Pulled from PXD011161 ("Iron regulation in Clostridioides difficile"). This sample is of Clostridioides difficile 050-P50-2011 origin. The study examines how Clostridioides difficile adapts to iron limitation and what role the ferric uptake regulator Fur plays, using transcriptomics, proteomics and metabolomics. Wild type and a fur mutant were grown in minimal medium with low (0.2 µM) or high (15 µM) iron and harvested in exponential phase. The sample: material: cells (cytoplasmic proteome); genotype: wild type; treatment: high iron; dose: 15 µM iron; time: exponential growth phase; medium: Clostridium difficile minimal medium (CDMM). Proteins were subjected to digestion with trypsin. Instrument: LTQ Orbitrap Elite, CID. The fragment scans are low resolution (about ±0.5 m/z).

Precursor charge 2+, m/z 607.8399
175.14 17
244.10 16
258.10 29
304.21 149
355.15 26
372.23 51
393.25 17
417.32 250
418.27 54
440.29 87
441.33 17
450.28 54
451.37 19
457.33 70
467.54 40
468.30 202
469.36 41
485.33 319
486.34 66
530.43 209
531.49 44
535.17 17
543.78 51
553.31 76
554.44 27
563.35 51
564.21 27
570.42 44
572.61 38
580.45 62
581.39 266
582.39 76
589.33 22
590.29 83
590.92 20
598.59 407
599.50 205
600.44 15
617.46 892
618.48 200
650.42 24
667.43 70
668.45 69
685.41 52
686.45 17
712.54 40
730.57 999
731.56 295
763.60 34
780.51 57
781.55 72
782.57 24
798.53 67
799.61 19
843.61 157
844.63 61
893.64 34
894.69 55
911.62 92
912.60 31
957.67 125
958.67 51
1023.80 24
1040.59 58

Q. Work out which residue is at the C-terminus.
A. The residue is arginine (R).

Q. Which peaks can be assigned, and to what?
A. {"y6": 730.57, "y5": 617.46, "b5": 485.33, "y6 isotope": 731.56, "b6-NH3": 581.39, "y3": 417.32, "y4": 530.43, "b5-NH3": 468.30, "y5 isotope": 618.48, "y7": 843.61, "y2": 304.21, "y8": 957.67, "b9": 911.62, "b6-NH3 isotope": 582.39, "b8-NH3": 781.55, "b7-H2O": 667.43, "a5": 457.33, "b8": 798.53, "b5 isotope": 486.34, "b6-H2O": 580.45, "y7 isotope": 844.63, "b10": 1040.59, "b8-H2O": 780.51, "y3 isotope": 418.27, "b7": 685.41, "y8 isotope": 958.67, "b4": 372.23, "y4 isotope": 531.49, "a6": 570.42, "b5-NH3 isotope": 469.36, "y6-H2O": 712.54, "y10²⁺": 572.61, "b9-H2O": 893.64, "b9 isotope": 912.60, "b3": 258.10, "b4-NH3": 355.15, "b8-NH3 isotope": 782.57, "b8 isotope": 799.61, "y1": 175.14, "b7 isotope": 686.45}

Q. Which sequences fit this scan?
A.
* AGENLLSLLER 99%

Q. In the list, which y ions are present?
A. y1, y2, y3, y4, y5, y6, y7, y8 and y10.

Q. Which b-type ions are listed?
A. b3, b4, b5, b7, b8, b9 and b10.

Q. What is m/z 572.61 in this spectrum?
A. That's y10²⁺ at m/z 572.61, in other words the last 10 residues (GENLLSLLER), charge 2+.